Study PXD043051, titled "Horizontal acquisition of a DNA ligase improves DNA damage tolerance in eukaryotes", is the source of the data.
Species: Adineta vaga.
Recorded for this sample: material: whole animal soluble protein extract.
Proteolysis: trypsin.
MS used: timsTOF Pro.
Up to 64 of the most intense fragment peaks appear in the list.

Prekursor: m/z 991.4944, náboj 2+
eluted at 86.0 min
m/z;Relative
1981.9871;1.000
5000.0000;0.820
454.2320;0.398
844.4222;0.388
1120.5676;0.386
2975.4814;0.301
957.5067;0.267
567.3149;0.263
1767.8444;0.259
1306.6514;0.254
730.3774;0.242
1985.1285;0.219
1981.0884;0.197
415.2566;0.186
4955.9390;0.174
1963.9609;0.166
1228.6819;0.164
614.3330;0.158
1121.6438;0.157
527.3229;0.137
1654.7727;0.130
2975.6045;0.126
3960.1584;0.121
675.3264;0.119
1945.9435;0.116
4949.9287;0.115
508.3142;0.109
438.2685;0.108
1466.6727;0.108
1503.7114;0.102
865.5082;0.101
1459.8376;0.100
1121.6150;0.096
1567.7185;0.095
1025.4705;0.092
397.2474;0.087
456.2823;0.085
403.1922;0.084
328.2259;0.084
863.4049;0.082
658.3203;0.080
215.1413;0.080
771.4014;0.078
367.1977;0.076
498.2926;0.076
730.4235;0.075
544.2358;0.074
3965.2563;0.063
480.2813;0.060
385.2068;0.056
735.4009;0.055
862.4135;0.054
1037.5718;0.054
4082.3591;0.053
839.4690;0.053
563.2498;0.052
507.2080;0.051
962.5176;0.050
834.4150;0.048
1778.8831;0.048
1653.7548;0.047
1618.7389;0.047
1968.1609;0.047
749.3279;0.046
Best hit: TLLSTC[Carbamidomethyl]WYLNYISYGK
Probability correct: 0.99
Other contenders: none close
PTMs: carbamidomethylation on C6 | Share of listed intensity explained: 48% | Cleavages seen: 12 of 15 | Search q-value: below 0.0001 | Residues whose order the peaks leave open: T1-L2, Y14-K16
Fragment annotation: 367.1977 y3, 454.2320 y4, 567.3149 y5, 730.3774 y6, 844.4222 y7, 957.5067 y8, 1120.5676 y9, 1306.6514 y10, 1466.6727 y11, 1567.7185 y12, 1654.7727 y13, 1767.8444 y14, 215.1413 b2, 328.2259 b3, 415.2566 b4, 862.4135 b7, 1025.4705 b8, 397.2474 b4-H2O, 498.2926 b5-H2O, 658.3203 b6-H2O, 834.4150 a7, 1981.9871 prec